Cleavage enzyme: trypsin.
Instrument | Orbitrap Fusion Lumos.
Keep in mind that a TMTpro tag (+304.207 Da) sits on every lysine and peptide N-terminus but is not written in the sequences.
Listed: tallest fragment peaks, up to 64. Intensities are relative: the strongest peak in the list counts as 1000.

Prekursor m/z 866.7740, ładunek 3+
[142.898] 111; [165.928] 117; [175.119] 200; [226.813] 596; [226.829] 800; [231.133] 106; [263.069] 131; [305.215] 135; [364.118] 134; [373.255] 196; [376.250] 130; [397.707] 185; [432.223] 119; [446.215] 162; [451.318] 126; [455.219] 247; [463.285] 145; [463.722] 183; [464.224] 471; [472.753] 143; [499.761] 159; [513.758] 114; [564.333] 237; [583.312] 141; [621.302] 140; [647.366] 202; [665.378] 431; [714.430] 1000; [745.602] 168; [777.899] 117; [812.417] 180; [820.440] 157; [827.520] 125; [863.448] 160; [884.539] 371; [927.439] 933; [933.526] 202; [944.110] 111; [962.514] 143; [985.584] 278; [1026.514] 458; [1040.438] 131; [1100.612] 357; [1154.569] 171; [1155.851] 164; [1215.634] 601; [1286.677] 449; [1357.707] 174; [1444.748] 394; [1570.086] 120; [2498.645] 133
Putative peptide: ASTTM[+15.9949]DVQSAADDTGLPMLVVR (0.99)
PTMs: oxidation on M5 | Elemental formula: C102[13C]7H185N27[15N]2O39S2 | Precursor mass error: +0.0 ppm | Explained intensity: 59% | Cleavages seen: 18 of 21 | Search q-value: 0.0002 | Residues the ladder does not order: P17-L19
Fragment matches:
714.43 y6
927.44 b6
1215.63 y11
1026.51 b7
1286.68 y12
665.38 b4
1444.75 y14
884.54 y8
1100.61 y10
985.58 y9
564.33 b3
647.37 b4-18
175.12 y1
373.26 y3
812.42 b5
1357.71 y13
1154.57 b8
463.29 b2
962.51 b7-64
305.22 whole tag
364.12 int TM[+15.9949]D
263.07 int M[+15.9949]D
376.25 b1
827.52 y7
777.90 y15-18(2+)